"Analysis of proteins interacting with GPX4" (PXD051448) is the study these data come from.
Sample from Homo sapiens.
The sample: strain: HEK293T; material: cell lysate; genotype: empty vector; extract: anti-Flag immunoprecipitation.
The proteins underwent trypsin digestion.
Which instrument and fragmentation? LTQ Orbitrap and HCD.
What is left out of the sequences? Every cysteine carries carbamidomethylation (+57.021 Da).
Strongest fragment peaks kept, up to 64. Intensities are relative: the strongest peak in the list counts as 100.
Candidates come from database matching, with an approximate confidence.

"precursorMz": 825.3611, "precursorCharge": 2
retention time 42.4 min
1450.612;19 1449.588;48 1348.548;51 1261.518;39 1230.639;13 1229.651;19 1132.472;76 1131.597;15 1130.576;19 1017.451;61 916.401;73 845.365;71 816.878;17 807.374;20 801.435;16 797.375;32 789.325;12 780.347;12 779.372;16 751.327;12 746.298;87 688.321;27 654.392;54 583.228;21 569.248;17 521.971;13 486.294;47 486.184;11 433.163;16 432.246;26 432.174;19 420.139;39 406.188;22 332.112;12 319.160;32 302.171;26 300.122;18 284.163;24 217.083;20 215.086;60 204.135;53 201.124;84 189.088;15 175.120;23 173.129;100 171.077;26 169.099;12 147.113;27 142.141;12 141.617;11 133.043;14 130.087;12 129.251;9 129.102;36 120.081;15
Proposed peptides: {"SLTSEDS(fo)AVYYCAR": 0.85}
Calculated mass: 1648.7039 Da
Precursor error: +2.3 ppm
Matched intensity: 35%
Bonds covered: 8 of 13
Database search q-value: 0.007
Neutral mass: 1648.708 Da
Order taken from the database: S1-L2, S7-Y10, C12-A13
Peak assignments:
| m/z | ion |
|---|---|
| 133.04 | imm(C(cam)) |
| 173.13 | a2 |
| 175.12 | y1 |
| 201.12 | b2 |
| 284.16 | b3-H2O |
| 302.17 | b3 |
| 332.11 | int. SED |
| 406.19 | y3 |
| 569.25 | y4 |
| 1017.45 | y8 |
| 1132.47 | y9 |
| 1261.52 | y10 |
| 1348.55 | y11 |
| 1449.59 | y12 |